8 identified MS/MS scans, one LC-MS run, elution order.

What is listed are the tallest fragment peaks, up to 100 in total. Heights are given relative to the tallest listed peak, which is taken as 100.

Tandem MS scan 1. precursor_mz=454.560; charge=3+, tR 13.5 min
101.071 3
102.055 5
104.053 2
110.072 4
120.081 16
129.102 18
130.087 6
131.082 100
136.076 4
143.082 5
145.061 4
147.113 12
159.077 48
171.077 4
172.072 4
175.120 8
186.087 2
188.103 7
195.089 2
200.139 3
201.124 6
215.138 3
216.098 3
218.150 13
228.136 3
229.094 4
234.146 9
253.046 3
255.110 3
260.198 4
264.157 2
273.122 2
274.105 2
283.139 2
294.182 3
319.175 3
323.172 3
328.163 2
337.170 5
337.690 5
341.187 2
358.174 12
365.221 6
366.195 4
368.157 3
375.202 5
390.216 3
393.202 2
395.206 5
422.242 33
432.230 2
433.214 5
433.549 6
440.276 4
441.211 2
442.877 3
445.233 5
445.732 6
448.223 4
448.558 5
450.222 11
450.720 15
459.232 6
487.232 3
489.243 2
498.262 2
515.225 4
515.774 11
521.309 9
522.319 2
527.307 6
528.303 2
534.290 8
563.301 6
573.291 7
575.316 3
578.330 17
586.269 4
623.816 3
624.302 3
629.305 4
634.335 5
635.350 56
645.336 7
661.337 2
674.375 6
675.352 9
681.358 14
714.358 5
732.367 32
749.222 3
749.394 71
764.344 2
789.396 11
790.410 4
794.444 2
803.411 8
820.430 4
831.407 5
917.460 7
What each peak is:
| m/z | ion |
|---|---|
| 175.120 | y1 |
| 440.276 | y3 |
| 527.307 | y4 |
| 264.157 | y4^2 |
| 674.375 | y5 |
| 337.690 | y5^2 |
| 789.396 | y6 |
| 395.206 | y6^2 |
| 917.460 | y7 |
| 459.232 | y7^2 |
| 515.774 | y8^2 |
| 573.291 | y9^2 |
| 623.816 | y10^2 |
| 216.098 | b2 |
| 450.720 | y7-17^2 |
| 188.103 | a2 |
| 448.223 | precursor-18^3 |
| 101.071 | Imm-Q |
| 110.072 | Imm-H |
| 120.081 | Imm-F |
| 448.558 | precursor-18^3 isotope |
Call: NTDLQDFSHKR picked at isotope +1, 0.99
Intensity explained: 16%
Observed mass: 1360.658 Da (M+1 peak)
Order not shown by the fragments: H9-K10

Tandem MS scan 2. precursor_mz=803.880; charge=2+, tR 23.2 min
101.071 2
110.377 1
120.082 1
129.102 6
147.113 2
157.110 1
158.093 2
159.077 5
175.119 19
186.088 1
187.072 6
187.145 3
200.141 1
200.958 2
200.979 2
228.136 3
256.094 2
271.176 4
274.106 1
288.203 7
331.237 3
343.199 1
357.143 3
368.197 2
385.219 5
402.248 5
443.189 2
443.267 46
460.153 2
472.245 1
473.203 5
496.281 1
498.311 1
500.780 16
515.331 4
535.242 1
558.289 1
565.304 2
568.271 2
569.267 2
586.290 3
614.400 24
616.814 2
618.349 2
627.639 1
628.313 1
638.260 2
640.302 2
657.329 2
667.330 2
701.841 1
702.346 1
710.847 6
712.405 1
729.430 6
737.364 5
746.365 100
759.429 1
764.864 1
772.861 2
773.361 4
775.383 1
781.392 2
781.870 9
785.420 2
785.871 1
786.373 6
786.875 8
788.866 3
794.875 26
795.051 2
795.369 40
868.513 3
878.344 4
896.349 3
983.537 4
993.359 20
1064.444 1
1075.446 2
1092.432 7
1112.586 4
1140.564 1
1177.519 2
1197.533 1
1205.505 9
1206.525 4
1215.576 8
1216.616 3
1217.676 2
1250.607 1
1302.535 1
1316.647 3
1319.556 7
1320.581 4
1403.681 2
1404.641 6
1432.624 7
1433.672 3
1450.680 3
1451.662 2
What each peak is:
| m/z | ion |
|---|---|
| 175.119 | y1 |
| 288.203 | y2 |
| 402.248 | y3 |
| 515.331 | y4 |
| 614.400 | y5 |
| 729.430 | y6 |
| 443.267 | y7^2 |
| 500.780 | y8^2 |
| 565.304 | y9^2 |
| 667.330 | y11^2 |
| 710.847 | y12^2 |
| 746.365 | y13^2 |
| 187.072 | b2 |
| 274.106 | b3 |
| 993.359 | b9 |
| 1092.432 | b10 |
| 1205.505 | b11 |
| 1319.556 | b12 |
| 157.110 | y1-18 |
| 158.093 | y1-17 |
| 271.176 | y2-17 |
| 385.219 | y3-17 |
| 712.405 | y6-17 |
| 983.537 | y8-17 |
| 1215.576 | y10-17 |
| 701.841 | y12-18^2 |
| 737.364 | y13-18^2 |
| 256.094 | b3-18 |
| 357.143 | b4-18 |
| 460.153 | b5-18 |
| 1302.535 | b12-17 |
| 159.077 | a2 |
| 1177.519 | a11 |
| 794.875 | precursor-18^2 |
| 795.369 | precursor-17^2 |
| 200.141 | int. IN-28 |
| 228.136 | int. IN |
| 702.346 | y12-18^2 isotope |
Call: DASTCEDRDVINLR, 0.90
Observed mass: 1605.745 Da

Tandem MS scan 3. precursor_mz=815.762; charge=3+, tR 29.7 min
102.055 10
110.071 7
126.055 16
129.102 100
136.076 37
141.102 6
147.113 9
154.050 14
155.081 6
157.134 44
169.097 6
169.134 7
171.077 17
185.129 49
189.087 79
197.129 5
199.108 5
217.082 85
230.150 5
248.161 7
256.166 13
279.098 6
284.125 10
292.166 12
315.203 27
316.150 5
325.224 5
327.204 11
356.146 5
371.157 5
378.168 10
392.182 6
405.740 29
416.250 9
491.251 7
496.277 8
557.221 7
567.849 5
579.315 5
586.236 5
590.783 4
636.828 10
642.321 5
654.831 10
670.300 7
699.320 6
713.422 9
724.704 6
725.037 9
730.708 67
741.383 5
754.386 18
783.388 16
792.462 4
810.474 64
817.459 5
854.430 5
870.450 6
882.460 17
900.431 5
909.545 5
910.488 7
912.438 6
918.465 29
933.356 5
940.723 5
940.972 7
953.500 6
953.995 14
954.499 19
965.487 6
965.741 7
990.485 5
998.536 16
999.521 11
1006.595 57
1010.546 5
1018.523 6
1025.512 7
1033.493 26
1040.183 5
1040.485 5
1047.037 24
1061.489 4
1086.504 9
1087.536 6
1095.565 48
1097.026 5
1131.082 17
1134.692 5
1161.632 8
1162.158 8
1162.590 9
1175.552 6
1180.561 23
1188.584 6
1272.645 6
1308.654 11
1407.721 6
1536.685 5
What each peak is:
| m/z | ion |
|---|---|
| 147.113 | y1 |
| 248.161 | y2 |
| 918.465 | y9 |
| 1033.493 | y10 |
| 1180.561 | y11 |
| 590.783 | y11^2 |
| 1308.654 | y12 |
| 654.831 | y12^2 |
| 1407.721 | y13 |
| 817.459 | y15^2 |
| 910.488 | y17^2 |
| 953.995 | y18^2 |
| 1018.523 | y19^2 |
| 1047.037 | y20^2 |
| 1095.565 | y21^2 |
| 730.708 | y21^3 |
| 1131.082 | y22^2 |
| 754.386 | y22^3 |
| 185.129 | b2 |
| 256.166 | b3 |
| 129.102 | y1-18 |
| 230.150 | y2-18 |
| 157.134 | a2 |
| 284.125 | int. PGE |
| 371.157 | int. PGES |
| 557.221 | int. PGESGE |
| 102.055 | Imm-E |
| 954.499 | y18^2 isotope |
Call: AIAPGESGELLVKFN(+0.98)GSGQNQVTK, 0.98
Intensity explained: 41%
Observed mass: 2444.264 Da
Order not shown by the fragments: A1-I2, G8-E9, G16-V22

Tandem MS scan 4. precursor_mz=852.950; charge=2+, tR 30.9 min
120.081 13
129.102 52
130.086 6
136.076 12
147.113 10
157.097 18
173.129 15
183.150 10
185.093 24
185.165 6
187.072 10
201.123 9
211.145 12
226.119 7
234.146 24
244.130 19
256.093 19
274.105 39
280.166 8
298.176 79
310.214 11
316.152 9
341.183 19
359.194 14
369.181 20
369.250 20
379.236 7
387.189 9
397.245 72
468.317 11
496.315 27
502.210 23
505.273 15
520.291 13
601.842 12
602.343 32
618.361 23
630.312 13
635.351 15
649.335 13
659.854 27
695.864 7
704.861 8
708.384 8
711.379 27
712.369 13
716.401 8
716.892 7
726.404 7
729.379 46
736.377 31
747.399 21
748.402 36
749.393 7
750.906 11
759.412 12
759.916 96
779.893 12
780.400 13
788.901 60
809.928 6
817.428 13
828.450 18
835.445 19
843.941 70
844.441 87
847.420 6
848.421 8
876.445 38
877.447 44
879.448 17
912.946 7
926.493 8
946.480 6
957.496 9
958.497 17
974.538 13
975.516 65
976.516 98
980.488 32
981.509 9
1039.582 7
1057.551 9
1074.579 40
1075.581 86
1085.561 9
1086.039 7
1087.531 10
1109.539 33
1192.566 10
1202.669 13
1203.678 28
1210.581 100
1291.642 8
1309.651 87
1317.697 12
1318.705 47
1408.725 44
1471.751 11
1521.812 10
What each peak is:
| m/z | ion |
|---|---|
| 147.113 | y1 |
| 234.146 | y2 |
| 505.273 | y4 |
| 618.361 | y5 |
| 747.399 | y6 |
| 876.445 | y7 |
| 975.516 | y8 |
| 1074.579 | y9 |
| 1202.669 | y10 |
| 601.842 | y10^2 |
| 1317.697 | y11 |
| 759.412 | y13^2 |
| 187.072 | b2 |
| 274.105 | b3 |
| 387.189 | b4 |
| 502.210 | b5 |
| 630.312 | b6 |
| 729.379 | b7 |
| 828.450 | b8 |
| 957.496 | b9 |
| 129.102 | y1-18 |
| 130.086 | y1-17 |
| 958.497 | y8-17 |
| 1057.551 | y9-17 |
| 750.906 | y13-17^2 |
| 256.093 | b3-18 |
| 369.181 | b4-18 |
| 711.379 | b7-18 |
| 359.194 | a4 |
| 843.941 | precursor-17^2 |
| 316.152 | int. DSI |
| 602.343 | y10^2 isotope |
| 748.402 | y6 isotope |
| 759.916 | y13^2 isotope |
| 844.441 | precursor-17^2 isotope |
| 877.447 | y7 isotope |
| 976.516 | y8 isotope |
| 1075.581 | y9 isotope |
| 1203.678 | y10 isotope |
| 1318.705 | y11 isotope |
Call: ADSIDKVVEEIRDSK picked at isotope +1, 0.99
Intensity explained: 53%
Observed mass: 1703.885 Da (M+1 peak)
Order not shown by the fragments: A1-D2, R12-D13

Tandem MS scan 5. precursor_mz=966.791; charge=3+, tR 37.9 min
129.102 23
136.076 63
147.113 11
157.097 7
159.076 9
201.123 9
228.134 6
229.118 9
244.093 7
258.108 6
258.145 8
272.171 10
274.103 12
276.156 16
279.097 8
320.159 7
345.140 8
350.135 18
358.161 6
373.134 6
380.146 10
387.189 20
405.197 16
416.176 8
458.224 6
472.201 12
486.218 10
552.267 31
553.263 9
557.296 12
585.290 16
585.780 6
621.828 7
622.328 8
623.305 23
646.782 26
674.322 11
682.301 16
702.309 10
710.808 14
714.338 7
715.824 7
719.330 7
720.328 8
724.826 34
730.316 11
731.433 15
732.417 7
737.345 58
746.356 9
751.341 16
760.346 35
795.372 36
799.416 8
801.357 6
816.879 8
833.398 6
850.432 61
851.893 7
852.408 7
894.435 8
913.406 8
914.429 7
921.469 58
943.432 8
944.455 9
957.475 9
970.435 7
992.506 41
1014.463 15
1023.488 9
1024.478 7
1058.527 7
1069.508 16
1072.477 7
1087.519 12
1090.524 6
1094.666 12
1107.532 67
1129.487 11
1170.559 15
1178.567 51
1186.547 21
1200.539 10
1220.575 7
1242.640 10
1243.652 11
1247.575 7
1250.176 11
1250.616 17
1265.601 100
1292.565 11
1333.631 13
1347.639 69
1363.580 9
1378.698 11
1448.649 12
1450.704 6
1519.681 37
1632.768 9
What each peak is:
| m/z | ion |
|---|---|
| 147.113 | y1 |
| 276.156 | y2 |
| 405.197 | y3 |
| 552.267 | y4 |
| 623.305 | y5 |
| 737.345 | y6 |
| 850.432 | y7 |
| 921.469 | y8 |
| 992.506 | y9 |
| 1107.532 | y10 |
| 1178.567 | y11 |
| 1265.601 | y12 |
| 1378.698 | y13 |
| 914.429 | y25^3 |
| 157.097 | b2 |
| 320.159 | b3 |
| 719.330 | b7 |
| 970.435 | b9 |
| 1069.508 | b10 |
| 1170.559 | b11 |
| 585.780 | b11^2 |
| 1333.631 | b12 |
| 1448.649 | b13 |
| 724.826 | b13^2 |
| 1519.681 | b14 |
| 760.346 | b14^2 |
| 1632.768 | b15 |
| 816.879 | b15^2 |
| 1024.478 | b20^2 |
| 258.145 | y2-18 |
| 387.189 | y3-18 |
| 720.328 | y6-17 |
| 833.398 | y7-17 |
| 702.309 | b7-17 |
| 715.824 | b13-18^2 |
| 751.341 | b14-18^2 |
| 851.893 | b16-17^2 |
| 129.102 | a2 |
| 159.076 | int. SA |
| 201.123 | int. VT |
| 228.134 | int. LN |
| 244.093 | int. EN |
| 258.108 | int. ADA |
| 274.103 | int. SAD |
| 279.097 | int. YD |
| 345.140 | int. SADA |
| 350.135 | int. YGE |
| 380.146 | int. TYD |
| 136.076 | Imm-Y |
Call: GVYGENVNHVTYDAISADAALNAFEEK picked at isotope +1, 0.99
Intensity explained: 63%
Observed mass: 2897.351 Da (M+1 peak)
Order not shown by the fragments: G1-V2, G4-V7, N8-H9

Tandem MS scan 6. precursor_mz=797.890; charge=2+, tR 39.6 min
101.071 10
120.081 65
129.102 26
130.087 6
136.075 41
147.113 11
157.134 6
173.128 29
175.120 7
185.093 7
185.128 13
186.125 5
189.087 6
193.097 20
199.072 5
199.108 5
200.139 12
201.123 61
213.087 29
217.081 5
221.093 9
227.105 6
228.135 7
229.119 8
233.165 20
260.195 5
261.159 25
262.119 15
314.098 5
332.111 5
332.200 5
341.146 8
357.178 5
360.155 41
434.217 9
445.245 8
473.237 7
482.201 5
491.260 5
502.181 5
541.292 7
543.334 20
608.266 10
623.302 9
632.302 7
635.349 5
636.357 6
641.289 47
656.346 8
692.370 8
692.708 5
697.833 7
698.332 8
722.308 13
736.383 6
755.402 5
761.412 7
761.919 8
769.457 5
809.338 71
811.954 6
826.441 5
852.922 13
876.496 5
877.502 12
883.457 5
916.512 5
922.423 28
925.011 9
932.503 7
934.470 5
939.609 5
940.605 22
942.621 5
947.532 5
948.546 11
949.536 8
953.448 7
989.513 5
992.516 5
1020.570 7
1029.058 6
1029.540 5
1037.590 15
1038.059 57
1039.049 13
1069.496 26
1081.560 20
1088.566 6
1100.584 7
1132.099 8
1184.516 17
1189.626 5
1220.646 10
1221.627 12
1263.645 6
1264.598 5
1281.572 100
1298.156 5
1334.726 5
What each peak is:
| m/z | ion |
|---|---|
| 175.120 | y1 |
| 434.217 | y4 |
| 608.266 | y5 |
| 722.308 | y6 |
| 809.338 | y7 |
| 922.423 | y8 |
| 1069.496 | y9 |
| 1184.516 | y10 |
| 1281.572 | y11 |
| 641.289 | y11^2 |
| 697.833 | y12^2 |
| 201.123 | b2 |
| 173.128 | a2 |
| 360.155 | int. PDF |
| 473.237 | int. IPDF |
| 120.081 | Imm-F |
| 698.332 | y12^2 isotope |
Call: SLIPDFISNC[+71.0371]GMAR, 0.90
Observed mass: 1593.765 Da

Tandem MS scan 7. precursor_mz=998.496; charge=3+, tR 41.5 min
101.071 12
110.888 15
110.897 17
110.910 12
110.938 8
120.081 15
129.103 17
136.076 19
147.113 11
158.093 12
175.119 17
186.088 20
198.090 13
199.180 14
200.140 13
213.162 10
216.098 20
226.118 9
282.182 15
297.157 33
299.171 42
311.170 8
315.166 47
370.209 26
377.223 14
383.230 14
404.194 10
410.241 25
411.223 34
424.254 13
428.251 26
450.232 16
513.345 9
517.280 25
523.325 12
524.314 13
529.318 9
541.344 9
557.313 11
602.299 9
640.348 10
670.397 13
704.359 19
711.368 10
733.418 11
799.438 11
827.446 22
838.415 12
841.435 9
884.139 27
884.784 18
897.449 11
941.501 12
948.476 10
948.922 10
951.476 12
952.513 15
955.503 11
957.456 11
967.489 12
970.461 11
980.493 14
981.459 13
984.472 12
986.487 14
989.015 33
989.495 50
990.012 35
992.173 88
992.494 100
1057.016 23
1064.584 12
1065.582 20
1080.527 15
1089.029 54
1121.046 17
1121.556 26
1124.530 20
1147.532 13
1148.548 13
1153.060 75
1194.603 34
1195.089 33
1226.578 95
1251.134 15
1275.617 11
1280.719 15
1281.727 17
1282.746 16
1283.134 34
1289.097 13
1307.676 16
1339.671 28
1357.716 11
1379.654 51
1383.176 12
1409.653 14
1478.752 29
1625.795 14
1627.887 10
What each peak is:
| m/z | ion |
|---|---|
| 175.119 | y1 |
| 984.472 | y8 |
| 1147.532 | y9 |
| 1089.029 | y19^2 |
| 1124.530 | y20^2 |
| 1153.060 | y21^2 |
| 1226.578 | y22^2 |
| 1283.134 | y23^2 |
| 1339.671 | y24^2 |
| 216.098 | b2 |
| 315.166 | b3 |
| 428.251 | b4 |
| 541.344 | b5 |
| 158.093 | y1-17 |
| 1080.527 | y19-17^2 |
| 1251.134 | y23-64^2 |
| 1307.676 | y24-64^2 |
| 198.090 | b2-18 |
| 297.157 | b3-18 |
| 410.241 | b4-18 |
| 411.223 | b4-17 |
| 523.325 | b5-18 |
| 524.314 | b5-17 |
| 670.397 | b6-18 |
| 799.438 | b8-17 |
| 841.435 | b17-17^2 |
| 101.071 | a1 |
| 513.345 | a5 |
| 992.173 | precursor-18^3 |
| 992.494 | precursor-17^3 |
| 213.162 | int. VL |
| 226.118 | int. GAP |
| 282.182 | int. PAI |
| 299.171 | int. AQV |
| 424.254 | int. PAIAA |
| 120.081 | Imm-F |
| 136.076 | Imm-Y |
Call: QSVLLFGAPAIAATDKDFYSAQVM(+15.99)NYR picked at isotope +1, 0.90
Intensity explained: 49%
Observed mass: 2992.466 Da (M+1 peak)
Order not shown by the fragments: Q1-S2, P9-F18, S20-Y26

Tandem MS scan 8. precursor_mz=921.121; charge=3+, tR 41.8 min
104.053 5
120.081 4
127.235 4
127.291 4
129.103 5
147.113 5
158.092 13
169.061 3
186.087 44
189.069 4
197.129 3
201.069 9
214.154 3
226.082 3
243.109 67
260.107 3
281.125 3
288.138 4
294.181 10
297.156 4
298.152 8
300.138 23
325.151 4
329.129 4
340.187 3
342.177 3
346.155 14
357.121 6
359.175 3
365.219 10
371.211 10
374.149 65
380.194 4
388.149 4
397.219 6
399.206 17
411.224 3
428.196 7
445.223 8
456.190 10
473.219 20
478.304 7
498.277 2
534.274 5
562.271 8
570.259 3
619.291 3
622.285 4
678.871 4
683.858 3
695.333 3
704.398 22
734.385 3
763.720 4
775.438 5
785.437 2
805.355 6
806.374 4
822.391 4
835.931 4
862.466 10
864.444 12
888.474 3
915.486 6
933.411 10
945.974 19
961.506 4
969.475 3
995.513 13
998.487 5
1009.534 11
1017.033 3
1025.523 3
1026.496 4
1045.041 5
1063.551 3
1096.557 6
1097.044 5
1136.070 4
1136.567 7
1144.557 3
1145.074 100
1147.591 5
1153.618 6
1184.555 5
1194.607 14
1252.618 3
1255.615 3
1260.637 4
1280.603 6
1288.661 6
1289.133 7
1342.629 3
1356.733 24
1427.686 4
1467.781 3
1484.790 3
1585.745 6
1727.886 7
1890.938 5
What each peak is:
| m/z | ion |
|---|---|
| 147.113 | y1 |
| 294.181 | y2 |
| 365.219 | y3 |
| 478.304 | y4 |
| 704.398 | y6 |
| 775.438 | y7 |
| 862.466 | y8 |
| 1009.534 | y9 |
| 1356.733 | y12 |
| 678.871 | y12^2 |
| 1484.790 | y13 |
| 835.931 | y15^2 |
| 1727.886 | y16 |
| 864.444 | y16^2 |
| 1890.938 | y17 |
| 945.974 | y17^2 |
| 995.513 | y18^2 |
| 1045.041 | y19^2 |
| 1145.074 | y21^2 |
| 1194.607 | y22^2 |
| 186.087 | b2 |
| 243.109 | b3 |
| 374.149 | b4 |
| 473.219 | b5 |
| 129.103 | y1-18 |
| 734.385 | y13-17^2 |
| 1136.070 | y21-18^2 |
| 1136.567 | y21-17^2 |
| 169.061 | b2-17 |
| 226.082 | b3-17 |
| 357.121 | b4-17 |
| 456.190 | b5-17 |
| 158.092 | a2 |
| 346.155 | a4 |
| 445.223 | a5 |
| 189.069 | int. GM |
| 197.129 | int. VP |
| 201.069 | int. PC |
| 260.107 | int. AGM |
| 288.138 | int. GMV |
| 300.138 | int. VPC |
| 340.187 | int. PEL |
| 359.175 | int. AGMV |
| 399.206 | int. VPCV |
| 411.224 | int. APEL |
| 562.271 | int. PCVVY |
| 619.291 | int. PCVVYG |
| 104.053 | Imm-M |
| 120.081 | Imm-F |
Call: NAGMVPCVVYGGEQPLHFSAPELAFK, 0.90
Observed mass: 2760.341 Da

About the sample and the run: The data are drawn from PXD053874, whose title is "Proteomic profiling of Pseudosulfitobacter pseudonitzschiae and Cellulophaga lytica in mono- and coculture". Organisms in this study: Cellulophaga lytica and Pseudosulfitobacter pseudonitzschiae. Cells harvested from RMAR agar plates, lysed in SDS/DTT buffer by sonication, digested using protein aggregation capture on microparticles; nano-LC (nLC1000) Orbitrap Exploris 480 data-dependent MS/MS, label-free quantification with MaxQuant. Conditions of this sample: material: cells from agar colonies; medium: RMAR agar (1.2% agar). Proteins were cut into peptides with trypsin. Fragment spectra were generated by HCD and measured on Orbitrap Exploris 480.